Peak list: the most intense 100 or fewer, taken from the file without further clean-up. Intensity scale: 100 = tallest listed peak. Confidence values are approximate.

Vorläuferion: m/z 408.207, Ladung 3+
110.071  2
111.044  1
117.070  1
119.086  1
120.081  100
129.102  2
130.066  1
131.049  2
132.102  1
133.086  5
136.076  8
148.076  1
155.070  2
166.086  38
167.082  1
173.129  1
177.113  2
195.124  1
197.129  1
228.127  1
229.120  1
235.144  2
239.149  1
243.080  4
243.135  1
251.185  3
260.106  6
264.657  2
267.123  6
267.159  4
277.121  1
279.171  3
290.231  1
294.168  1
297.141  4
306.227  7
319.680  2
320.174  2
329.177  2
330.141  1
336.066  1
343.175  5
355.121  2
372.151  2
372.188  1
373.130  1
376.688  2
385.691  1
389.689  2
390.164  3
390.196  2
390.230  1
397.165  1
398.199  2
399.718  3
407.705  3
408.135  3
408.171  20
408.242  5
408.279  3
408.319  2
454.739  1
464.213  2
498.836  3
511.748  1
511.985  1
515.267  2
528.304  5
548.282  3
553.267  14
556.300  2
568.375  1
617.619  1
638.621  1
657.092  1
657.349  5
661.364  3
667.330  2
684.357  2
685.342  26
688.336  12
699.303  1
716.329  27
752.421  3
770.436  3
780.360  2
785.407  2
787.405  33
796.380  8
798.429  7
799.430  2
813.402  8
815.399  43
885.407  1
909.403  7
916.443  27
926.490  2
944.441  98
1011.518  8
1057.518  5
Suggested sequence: MQHRYVELF (99%)
Mods: none | Elemental formula: C56H83N15O14S | Measured neutral mass: 1221.599 Da
Peak assignments: 110.071 Imm-H, 120.081 Imm-F, 136.076 Imm-Y, 148.076 y1-H2O+, 166.086 y1+, 229.120 int. VE, 243.080 b2-NH3+, 243.135 int. EL, 260.106 b2+, 279.171 y2+, 294.168 int. HR, 320.174 int. RY, 397.165 b3+, 464.213 b7-NH3++, 548.282 int. RYVE, 553.267 b4+, 556.300 int. HRYV, 688.336 a5+, 699.303 b5-NH3+, 716.329 b5+, 787.405 a6+, 815.399 b6+, 916.443 a7+, 944.441 b7+, 1057.518 b8+

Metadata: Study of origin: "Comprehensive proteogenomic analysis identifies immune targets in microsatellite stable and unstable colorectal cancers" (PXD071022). Taxonomy: Homo sapiens. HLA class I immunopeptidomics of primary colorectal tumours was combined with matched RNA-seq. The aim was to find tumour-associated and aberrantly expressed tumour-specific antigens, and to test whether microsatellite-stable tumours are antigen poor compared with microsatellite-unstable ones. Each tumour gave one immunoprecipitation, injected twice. Sample conditions: material: primary tumor tissue (colon); clinical group: colorectal adenocarcinoma; extract: HLA class I peptides (W6/32 immunoprecipitation). Digestion enzyme: none used. Tandem mass spectra were obtained on Orbitrap Ascend.